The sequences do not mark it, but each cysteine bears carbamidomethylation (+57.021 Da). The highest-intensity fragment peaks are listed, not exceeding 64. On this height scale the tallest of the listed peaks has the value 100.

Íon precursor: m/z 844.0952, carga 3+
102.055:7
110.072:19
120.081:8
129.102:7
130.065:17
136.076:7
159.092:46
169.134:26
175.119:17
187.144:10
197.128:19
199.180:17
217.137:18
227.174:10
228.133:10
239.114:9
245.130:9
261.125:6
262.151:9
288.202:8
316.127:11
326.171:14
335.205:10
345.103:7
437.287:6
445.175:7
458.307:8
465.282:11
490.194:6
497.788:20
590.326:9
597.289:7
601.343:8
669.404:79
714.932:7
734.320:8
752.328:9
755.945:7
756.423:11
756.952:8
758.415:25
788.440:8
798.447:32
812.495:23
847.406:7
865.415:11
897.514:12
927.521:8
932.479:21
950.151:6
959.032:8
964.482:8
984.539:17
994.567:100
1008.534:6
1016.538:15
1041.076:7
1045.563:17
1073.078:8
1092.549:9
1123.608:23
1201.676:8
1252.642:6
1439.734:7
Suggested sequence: MLSATTM(+15.99)IVQWEEPVEPNGLIR (prob. 0.50); M(+15.99)LSATTMIVQWEEPVEPNGLIR (prob. 0.50)
Observed mass: 2529.264 Da
Interpreted peaks for the first candidate: {"175.119": "y1+", "288.202": "y2+", "458.307": "y4+", "669.404": "y6+", "335.205": "y6++", "798.447": "y7+", "897.514": "y8+", "994.567": "y9+", "497.788": "y9++", "1123.608": "y10+", "1252.642": "y11+", "245.130": "b2+", "752.328": "b7+", "865.415": "b8+", "964.482": "b9+", "1092.549": "b10+", "734.320": "b7-H2O+", "847.406": "b8-H2O+", "217.137": "a2+", "169.134": "internal PV-CO", "197.128": "internal PV", "199.180": "internal LI-CO", "227.174": "internal LI", "228.133": "internal VQ", "261.125": "internal M(+15.99)I", "316.127": "internal WE", "326.171": "internal EPV", "102.055": "imm E", "159.092": "imm W"}

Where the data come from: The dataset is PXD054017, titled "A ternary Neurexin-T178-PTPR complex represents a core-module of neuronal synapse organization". The study covers Mus musculus and Rattus norvegicus. For digestion, trypsin was used.